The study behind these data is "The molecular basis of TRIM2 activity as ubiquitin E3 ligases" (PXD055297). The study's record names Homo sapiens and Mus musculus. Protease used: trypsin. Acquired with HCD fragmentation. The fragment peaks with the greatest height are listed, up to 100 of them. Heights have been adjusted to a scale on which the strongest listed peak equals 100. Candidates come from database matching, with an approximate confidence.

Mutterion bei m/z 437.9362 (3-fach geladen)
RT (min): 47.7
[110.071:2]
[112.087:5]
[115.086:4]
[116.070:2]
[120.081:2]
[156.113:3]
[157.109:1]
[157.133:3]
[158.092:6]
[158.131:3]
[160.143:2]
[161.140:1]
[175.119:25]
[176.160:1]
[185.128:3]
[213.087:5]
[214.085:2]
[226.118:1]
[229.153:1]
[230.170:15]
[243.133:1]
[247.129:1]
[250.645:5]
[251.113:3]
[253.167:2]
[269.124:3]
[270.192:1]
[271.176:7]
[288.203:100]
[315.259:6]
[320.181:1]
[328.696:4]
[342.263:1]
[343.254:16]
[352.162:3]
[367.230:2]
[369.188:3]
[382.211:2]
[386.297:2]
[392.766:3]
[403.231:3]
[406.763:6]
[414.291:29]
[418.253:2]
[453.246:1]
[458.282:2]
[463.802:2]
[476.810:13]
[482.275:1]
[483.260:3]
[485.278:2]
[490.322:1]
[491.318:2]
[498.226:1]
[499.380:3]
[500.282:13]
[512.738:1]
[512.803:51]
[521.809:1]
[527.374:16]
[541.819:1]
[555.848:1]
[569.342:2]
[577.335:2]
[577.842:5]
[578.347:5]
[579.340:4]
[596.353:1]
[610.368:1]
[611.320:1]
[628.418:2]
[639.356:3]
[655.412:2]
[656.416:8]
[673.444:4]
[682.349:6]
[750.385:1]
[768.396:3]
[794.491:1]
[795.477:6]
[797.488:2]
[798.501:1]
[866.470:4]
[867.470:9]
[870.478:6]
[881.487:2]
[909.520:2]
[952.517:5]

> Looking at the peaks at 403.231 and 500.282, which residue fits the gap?
It works out to 97.051, which fits proline (P) (residue mass 97.053).

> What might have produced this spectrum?
1. (+229.16)-IALERPDLR [almost certain]

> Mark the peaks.
175.119 y1 +R; 288.203 y2 +L; 403.231 y3 +D; 500.282 y4 +P; 250.645 y4^2+; 328.696 y5^2+ +R; 485.278 y8^2+ +ALE; 343.254 b1 +(+229.16)-I; 414.291 b2 +A; 527.374 b3 +L; 656.416 b4 +E; 406.763 b5^2+ +R; 512.803 b7^2+ +PD; 569.342 b8^2+ +L; 157.109 y1-18; 158.092 y1-17; 270.192 y2-18; 271.176 y2-17; 482.275 y4-18; 483.260 y4-17; 639.356 y5-17; 320.181 y5-17^2+; 768.396 y6-17; 881.487 y7-17; 952.517 y8-17; 315.259 a1; 386.297 a2; 499.380 a3; 157.133 int AL-28; 185.128 int AL; 213.087 int PD; 243.133 int LE; 369.188 int RPD; 112.087 imm R-17; 230.170 intact tag